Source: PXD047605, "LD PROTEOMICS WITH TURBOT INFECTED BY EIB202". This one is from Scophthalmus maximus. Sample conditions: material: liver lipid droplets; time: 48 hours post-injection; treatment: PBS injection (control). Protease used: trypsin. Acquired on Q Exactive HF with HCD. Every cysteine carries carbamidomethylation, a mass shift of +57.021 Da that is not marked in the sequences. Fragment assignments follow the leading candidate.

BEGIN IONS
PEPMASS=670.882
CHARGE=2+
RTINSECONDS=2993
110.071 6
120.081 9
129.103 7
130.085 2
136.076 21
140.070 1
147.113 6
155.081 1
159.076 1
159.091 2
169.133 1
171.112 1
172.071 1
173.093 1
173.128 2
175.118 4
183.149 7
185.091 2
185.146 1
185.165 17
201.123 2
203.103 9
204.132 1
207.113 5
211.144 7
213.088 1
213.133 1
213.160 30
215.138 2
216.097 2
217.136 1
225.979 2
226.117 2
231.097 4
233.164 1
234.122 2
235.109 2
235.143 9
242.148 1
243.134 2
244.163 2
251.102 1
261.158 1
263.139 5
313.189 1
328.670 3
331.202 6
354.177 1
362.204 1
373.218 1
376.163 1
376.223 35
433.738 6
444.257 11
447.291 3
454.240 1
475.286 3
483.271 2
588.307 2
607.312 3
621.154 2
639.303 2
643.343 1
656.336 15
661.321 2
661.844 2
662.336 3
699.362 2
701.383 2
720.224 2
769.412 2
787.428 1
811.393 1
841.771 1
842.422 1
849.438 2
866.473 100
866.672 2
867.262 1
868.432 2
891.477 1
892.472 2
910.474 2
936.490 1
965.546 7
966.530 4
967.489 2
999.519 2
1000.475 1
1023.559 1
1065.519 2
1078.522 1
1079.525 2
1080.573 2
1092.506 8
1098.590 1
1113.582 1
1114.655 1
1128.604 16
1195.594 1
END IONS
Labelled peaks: 175.12 -> y1 +R; 373.22 -> y3 +PT; 444.26 -> y4 +A; 656.34 -> y6 +PD; 328.67 -> y6++; 769.41 -> y7 +L; 866.47 -> y8 +P; 433.74 -> y8++; 965.55 -> y9 +V; 483.27 -> y9++; 1128.60 -> y10 +Y; 213.16 -> b2 +IV; 376.22 -> b3 +Y; 475.29 -> b4 +V; 639.30 -> y6-NH3; 849.44 -> y8-NH3; 185.17 -> a2; 183.15 -> int PL-CO; 185.09 -> int PD-CO; 211.14 -> int PL; 213.09 -> int PD; 235.14 -> int VY-CO; 263.14 -> int VY; 362.20 -> int VYV; 136.08 -> imm Y
Possible sequences:
#1 IVYVPLPDAPTR (almost certain)
Modified residues: none
Formula: C63H101N15O17
Calculated mass: 1339.7500 Da
Backbone bonds with an ion: 8 of 11
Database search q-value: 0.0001